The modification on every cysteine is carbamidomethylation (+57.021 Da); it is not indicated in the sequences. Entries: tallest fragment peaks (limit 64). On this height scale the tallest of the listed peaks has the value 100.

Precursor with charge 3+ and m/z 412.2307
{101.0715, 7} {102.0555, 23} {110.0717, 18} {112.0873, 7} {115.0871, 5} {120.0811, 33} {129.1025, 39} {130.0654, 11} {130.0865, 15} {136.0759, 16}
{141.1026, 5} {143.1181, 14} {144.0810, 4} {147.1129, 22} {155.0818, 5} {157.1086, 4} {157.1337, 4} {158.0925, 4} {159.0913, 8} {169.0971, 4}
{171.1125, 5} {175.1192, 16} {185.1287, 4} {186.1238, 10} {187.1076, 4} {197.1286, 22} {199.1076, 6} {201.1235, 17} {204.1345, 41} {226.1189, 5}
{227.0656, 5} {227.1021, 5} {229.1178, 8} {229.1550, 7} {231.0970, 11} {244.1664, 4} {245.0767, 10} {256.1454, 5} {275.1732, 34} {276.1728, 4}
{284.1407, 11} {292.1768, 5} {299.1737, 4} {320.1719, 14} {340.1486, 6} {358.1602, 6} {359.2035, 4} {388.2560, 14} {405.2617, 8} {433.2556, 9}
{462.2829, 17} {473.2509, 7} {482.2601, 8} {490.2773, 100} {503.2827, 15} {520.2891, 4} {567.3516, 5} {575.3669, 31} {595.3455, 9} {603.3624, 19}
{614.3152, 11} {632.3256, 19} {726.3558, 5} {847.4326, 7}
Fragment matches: 102.0555 = Imm-E, 112.0873 = Imm-R-NH3, 129.1025 = y1-H2O, 130.0865 = y1-NH3, 136.0759 = Imm-Y, 143.1181 = internal LG-CO, 147.1129 = y1, 157.1337 = internal LA-CO, 171.1125 = internal LG, 185.1287 = internal LA, 186.1238 = y2-H2O, 187.1076 = y2-NH3, 201.1235 = internal DL-CO, 204.1345 = y2, 227.0656 = internal ED-H2O, 229.1178 = internal DL, 245.0767 = internal ED, 275.1732 = y3, 292.1768 = a2, 320.1719 = b2, 340.1486 = internal IED-H2O, 358.1602 = internal IED, 388.2560 = y4, 405.2617 = a3, 433.2556 = b3, 462.2829 = a4, 473.2509 = b4-NH3, 490.2773 = b4, 503.2827 = y5, 575.3669 = a5, 603.3624 = b5, 614.3152 = y6-H2O, 632.3256 = y6, 847.4326 = b7
Putative peptide: RYLGIEDLAGK
How sure: 99%
Alternatives: none close
Mods: none | Elemental formula: C55H91N15O17 | Monoisotopic mass: 1233.6717 Da | Bonds covered: 9 of 10 | Source protein: Urocanate hydratase (UROC1, Q96N76) | Position in protein: 232-242 | Taxon: Homo sapiens | Observed mass: 1233.670 Da

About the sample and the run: The analysed material came from Homo sapiens. Experimental condition: material: liver tissue; method: LC-MS/MS, Q Exactive HF. The digestion used trypsin. The peptide ions were fragmented by HCD.